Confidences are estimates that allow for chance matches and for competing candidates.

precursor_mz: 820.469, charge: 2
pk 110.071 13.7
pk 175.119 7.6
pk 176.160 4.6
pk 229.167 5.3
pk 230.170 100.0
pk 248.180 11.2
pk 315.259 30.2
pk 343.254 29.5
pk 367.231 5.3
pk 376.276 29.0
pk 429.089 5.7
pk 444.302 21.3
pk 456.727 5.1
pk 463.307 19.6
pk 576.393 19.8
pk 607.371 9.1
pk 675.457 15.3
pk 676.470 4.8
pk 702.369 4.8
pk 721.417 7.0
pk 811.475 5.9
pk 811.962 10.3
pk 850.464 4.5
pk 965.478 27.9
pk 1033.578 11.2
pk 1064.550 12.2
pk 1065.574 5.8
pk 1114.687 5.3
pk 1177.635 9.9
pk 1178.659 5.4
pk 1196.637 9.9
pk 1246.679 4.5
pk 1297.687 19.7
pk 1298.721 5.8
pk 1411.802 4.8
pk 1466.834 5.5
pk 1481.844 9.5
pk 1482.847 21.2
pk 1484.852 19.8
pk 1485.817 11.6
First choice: [+229.1629]-ITYNEDVLSK[+229.1629], probability 99%
Mods: a TMT 6/10/11-plex tag on the N-terminus and a TMT 6/10/11-plex tag on K10
Share of listed intensity explained: 70%
Cleavages seen: 9 of 9
Source protein: E3 ubiquitin-protein ligase ZNRF2 (Znrf2, M0RBD9)
Taxon: Rattus norvegicus
Residues the ladder does not order: none
Peak identities: 230.17 intact tag | 315.26 a1 | 343.25 b1 | 376.28 y1 | 444.30 b2 | 463.31 y2 | 576.39 y3 | 607.37 b3 | 675.46 y4 | 721.42 b4 | 811.48 precursor-H2O++ | 811.96 precursor-NH3++ | 850.46 b5 | 965.48 b6 | 1033.58 y7 | 1064.55 b7 | 1177.64 b8 | 1196.64 y8 | 1297.69 y9

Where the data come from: The sample analysed here came from Rattus norvegicus. Recorded for this sample: strain: INS-1E; material: cell lysate; medium: Krebs-Ringer bicarbonate HEPES buffer; multiplexed conditions: high glucose 16.7 mM and low glucose 2.5 mM at 5, 30 and 60 min. Digestion protease: trypsin. Tandem mass spectra were obtained on LTQ Orbitrap Elite.